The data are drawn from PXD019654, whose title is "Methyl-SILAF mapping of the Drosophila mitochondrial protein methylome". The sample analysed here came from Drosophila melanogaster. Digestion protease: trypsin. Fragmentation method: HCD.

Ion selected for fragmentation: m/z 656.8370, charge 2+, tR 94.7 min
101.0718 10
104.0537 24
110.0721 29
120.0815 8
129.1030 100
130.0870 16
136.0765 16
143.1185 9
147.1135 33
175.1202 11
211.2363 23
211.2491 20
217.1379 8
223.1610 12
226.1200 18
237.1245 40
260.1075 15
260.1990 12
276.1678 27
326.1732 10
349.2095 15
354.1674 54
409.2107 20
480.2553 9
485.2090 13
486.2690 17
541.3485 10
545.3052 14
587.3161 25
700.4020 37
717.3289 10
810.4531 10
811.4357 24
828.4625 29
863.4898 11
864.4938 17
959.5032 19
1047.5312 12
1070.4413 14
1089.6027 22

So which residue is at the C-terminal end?
K, that is, lysine.

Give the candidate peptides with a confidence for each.
(-17.03)-QELMQLTHTTK (confidence 99%)

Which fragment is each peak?
147.1135 [y1]; 349.2095 [y3]; 486.2690 [y4]; 587.3161 [y5]; 700.4020 [y6]; 828.4625 [y7]; 959.5032 [y8]; 480.2553 [y8++]; 354.1674 [b3]; 485.2090 [b4]; 129.1030 [y1-H2O]; 130.0870 [y1-NH3]; 810.4531 [y7-H2O]; 811.4357 [y7-NH3]; 326.1732 [a3]; 260.1075 [int MQ]; 101.0718 [imm Q]; 104.0537 [imm M]; 110.0721 [imm H]

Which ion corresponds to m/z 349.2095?
What appears at m/z 349.2095 is y3, namely the last 3 residues (TTK), charge 1+.